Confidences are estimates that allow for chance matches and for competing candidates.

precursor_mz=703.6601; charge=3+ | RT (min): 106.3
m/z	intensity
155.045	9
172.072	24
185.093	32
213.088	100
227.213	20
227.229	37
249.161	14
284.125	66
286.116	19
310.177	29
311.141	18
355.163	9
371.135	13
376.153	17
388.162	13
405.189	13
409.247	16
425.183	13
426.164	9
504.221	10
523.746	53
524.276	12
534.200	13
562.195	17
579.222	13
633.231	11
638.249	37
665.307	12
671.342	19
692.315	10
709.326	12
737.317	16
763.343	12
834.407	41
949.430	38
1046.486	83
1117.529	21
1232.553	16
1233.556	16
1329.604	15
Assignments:
- b(2)-17, 155.045
- b(2), 172.072
- internal-PD-28, 185.093
- internal-PD, 213.088
- internal-APD, 284.125
- b(3), 286.116
- y(2), 310.177
- internal-FY, 311.141
- internal-APDA, 355.163
- internal-PDY, 376.153
- y(3), 409.247
- internal-NFY, 425.183
- internal-DYF, 426.164
- y(8)^2, 523.746
- y(4), 524.276
- b(5)-17, 579.222
- internal-PDYFD, 638.249
- y(11)^2, 665.307
- y(5), 671.342
- b(6), 709.326
- internal-PDYFDV, 737.317
- b(7)-17, 763.343
- y(6), 834.407
- y(7), 949.430
- y(8), 1046.486
- y(9), 1117.529
- y(10), 1232.553
- y(10) isotope, 1233.556
- y(11), 1329.604
Candidate: GNNFYIAPDAPDYFDVYK (99%)
Matched intensity: 82%
Backbone bonds with an ion: 13 of 17
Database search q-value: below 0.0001
Measured neutral mass: 2107.958 Da
Order not fixed by the main ion series: G1-N2, F4-I6, Y17-K18

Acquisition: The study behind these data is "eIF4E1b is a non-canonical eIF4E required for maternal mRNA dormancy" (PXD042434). Derived from Danio rerio. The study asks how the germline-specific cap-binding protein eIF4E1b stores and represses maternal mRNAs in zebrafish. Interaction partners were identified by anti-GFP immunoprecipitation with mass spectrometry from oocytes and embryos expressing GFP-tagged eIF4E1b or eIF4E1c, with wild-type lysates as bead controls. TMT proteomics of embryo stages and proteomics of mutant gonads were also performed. Proteins were cut into peptides with trypsin. The peptide ions were fragmented by HCD.